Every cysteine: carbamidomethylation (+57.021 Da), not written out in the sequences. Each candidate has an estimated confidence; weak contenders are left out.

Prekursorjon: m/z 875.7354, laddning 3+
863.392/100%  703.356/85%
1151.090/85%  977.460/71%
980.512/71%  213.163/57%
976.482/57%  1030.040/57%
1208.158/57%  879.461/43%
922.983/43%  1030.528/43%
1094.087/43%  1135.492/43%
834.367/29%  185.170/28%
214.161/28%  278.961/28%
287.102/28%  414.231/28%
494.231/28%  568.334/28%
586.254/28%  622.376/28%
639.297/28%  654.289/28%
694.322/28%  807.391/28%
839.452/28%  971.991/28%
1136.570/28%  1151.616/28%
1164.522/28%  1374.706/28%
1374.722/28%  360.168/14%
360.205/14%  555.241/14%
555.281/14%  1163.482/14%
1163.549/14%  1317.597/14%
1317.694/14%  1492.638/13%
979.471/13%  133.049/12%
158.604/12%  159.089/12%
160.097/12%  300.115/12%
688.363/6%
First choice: SVLNPYCSVDPSGSWICPLCGTR 90%
Modified residues: only the fixed ones
Theoretical neutral mass: 2624.1822 Da
Explained intensity: 21%
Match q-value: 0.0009
Precursor neutral mass: 2624.184 Da
Stretches of unproven order: S1-N4, P5-C7, S8-D10, P11-W15, P18-R23
Fragment annotation: y7 at 863.39; y6 at 703.36; y8 at 976.48; b10 at 1135.49; b7 at 834.37; b4 at 414.23; W immonium at 159.09

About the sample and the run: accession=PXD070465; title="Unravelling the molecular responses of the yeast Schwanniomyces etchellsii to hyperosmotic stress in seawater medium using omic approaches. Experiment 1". Experimental condition: organism: Schwanniomyces etchellsii; strain: CECT 11406; material: yeast cells. The protease used was trypsin. Instrument = TripleTOF 6600+.